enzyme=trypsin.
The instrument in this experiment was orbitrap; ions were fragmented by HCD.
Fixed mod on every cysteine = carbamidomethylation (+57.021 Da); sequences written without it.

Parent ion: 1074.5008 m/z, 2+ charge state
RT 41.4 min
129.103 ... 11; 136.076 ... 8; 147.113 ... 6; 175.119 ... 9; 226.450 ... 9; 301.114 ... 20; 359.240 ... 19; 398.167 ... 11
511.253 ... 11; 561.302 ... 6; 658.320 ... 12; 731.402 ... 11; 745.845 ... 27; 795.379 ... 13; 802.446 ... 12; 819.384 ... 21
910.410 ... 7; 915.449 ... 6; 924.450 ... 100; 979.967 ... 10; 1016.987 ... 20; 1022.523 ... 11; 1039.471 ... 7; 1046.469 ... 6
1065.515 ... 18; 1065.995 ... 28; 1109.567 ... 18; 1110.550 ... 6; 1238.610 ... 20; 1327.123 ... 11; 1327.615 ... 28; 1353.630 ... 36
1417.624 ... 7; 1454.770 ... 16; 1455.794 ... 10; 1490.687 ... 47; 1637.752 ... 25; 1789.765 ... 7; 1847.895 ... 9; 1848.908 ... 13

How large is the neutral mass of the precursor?
First m/z − 1.00728, then × 2: 2146.987 Da.

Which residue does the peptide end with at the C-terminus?
R (arginine).

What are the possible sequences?
* DGQPLFHDESGYAGLSDIAR (prob. 99%)

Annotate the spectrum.
136.076 = imm(Y); 175.119 = y1; 301.114 = b3; 359.240 = y3; 398.167 = b4; 511.253 = b5; 561.302 = y5; 658.320 = b6; 731.402 = y7; 745.845 = y14^2; 795.379 = b7; 802.446 = y8; 819.384 = y15^2; 910.410 = b8; 915.449 = y17-18^2; 924.450 = y17^2; 979.967 = y18-17^2; 1016.987 = y19^2; 1022.523 = y10; 1065.515 = precursor-18^2; 1065.995 = precursor-17^2; 1109.567 = y11; 1238.610 = y12; 1353.630 = y13; 1417.624 = b13; 1490.687 = y14; 1637.752 = y15; 1789.765 = b17; 1847.895 = y17; 1848.908 = y17+i

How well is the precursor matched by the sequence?
The calculated m/z is 1074.5033, so the error is -2.3 ppm.

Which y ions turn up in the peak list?
y1, y3, y5, y7, y8, y10, y11, y12, y13, y14, y15, y17 and y19.